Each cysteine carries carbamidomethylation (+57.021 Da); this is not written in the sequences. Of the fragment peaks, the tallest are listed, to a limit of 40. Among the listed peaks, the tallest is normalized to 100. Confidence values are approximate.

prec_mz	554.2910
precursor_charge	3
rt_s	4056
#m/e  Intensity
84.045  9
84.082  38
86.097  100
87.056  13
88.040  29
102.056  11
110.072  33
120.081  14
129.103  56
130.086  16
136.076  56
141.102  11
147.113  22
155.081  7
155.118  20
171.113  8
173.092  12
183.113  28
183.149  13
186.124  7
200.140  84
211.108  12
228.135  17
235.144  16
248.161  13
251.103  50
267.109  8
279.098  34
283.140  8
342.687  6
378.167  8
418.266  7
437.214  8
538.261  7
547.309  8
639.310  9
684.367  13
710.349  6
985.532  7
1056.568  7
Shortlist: {"NLDYVATSIHEAVTK": "very high, 99%"}
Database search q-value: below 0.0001
From protein: Aspartate aminotransferase (GOT1, A0ABI7YEG4)
Measured neutral mass: 1659.851 Da
Assigned peaks:
84.045	immonium E-H2O
84.082	immonium K-NH3
86.097	immonium L/I
87.056	a1
88.040	immonium D
102.056	immonium E
110.072	immonium H
129.103	y1-H2O
130.086	y1-NH3
136.076	immonium Y
147.113	y1
155.081	internal-AT-H2O
171.113	internal-VA
173.092	internal-AT
200.140	a2
211.108	b2-NH3
228.135	b2
248.161	y2
251.103	internal-DY-CO
267.109	internal-HE
279.098	internal-DY
342.687	y6^2
378.167	internal-DYV
418.266	y4
437.214	internal-HEAV
547.309	y5
684.367	y6
985.532	y9
1056.568	y10

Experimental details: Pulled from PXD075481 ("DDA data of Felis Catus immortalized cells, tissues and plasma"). In terms of species, the sample is from Felis catus. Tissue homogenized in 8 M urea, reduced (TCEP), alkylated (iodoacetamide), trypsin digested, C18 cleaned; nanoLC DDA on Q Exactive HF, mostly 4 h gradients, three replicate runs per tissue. Recorded for this sample: material: brain tissue; health: healthy. The digestion used trypsin. These are HCD spectra acquired on Q Exactive HF.